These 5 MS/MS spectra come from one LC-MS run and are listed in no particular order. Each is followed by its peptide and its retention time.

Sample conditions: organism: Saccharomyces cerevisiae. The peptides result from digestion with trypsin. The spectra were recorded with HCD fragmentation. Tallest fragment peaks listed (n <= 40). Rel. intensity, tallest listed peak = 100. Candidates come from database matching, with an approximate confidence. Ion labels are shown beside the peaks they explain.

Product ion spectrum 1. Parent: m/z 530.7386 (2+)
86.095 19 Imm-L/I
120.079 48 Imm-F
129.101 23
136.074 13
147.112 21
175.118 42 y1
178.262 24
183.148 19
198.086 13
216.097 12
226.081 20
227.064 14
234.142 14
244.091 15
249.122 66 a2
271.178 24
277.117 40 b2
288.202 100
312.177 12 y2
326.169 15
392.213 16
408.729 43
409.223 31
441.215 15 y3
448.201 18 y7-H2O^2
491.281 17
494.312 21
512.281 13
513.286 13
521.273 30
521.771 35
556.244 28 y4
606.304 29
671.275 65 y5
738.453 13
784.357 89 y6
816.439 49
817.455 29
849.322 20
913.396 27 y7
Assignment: FEIDDEHR (prob. 0.99)
RT: 62.8 min

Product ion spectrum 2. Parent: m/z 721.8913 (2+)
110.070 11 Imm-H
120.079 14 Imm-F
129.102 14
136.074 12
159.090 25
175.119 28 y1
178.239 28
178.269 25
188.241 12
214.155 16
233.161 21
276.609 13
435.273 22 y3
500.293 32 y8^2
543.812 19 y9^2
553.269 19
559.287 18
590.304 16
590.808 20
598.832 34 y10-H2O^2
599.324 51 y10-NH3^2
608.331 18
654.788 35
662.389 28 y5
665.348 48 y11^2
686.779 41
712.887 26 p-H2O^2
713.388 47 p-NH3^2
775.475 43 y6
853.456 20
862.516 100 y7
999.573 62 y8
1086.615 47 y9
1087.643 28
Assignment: IDQSHSLNLFLR (prob. 0.99)
RT: 97.0 min

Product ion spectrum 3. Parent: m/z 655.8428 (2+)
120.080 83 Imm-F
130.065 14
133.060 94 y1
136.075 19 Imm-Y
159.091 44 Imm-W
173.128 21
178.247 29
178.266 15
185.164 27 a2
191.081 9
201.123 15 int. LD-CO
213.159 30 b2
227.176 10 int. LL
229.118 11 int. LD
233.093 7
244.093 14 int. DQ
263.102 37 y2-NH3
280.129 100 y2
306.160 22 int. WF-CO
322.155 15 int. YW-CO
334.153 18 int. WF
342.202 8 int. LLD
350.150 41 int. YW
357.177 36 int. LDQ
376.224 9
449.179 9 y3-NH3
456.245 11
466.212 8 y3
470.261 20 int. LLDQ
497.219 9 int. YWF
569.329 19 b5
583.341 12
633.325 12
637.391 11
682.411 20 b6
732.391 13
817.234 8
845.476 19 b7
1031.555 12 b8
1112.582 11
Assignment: VLLDQIYWFN (prob. 0.99)
RT: 111.1 min

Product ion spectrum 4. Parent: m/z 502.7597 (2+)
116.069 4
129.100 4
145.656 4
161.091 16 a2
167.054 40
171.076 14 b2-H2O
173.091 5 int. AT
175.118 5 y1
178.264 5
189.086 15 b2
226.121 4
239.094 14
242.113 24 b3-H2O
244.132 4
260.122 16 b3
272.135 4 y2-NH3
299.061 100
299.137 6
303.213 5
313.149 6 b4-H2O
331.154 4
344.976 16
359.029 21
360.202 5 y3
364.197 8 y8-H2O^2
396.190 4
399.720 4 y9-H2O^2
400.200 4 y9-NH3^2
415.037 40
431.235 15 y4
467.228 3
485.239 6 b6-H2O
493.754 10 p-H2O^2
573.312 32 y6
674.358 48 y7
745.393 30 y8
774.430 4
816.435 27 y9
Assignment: TSAATAAAANR (prob. 0.99)
RT: 39.6 min

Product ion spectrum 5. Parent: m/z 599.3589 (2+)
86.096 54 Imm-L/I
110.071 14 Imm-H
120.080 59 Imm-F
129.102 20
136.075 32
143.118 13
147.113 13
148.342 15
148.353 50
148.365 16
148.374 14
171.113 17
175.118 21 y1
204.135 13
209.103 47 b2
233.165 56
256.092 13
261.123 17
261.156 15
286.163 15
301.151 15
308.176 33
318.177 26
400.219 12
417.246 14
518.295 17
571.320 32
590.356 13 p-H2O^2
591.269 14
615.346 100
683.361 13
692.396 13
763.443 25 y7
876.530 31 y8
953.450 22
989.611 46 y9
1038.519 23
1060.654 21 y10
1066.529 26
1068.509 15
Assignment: HALLAFTLGVR (prob. 0.99)
RT: 94.3 min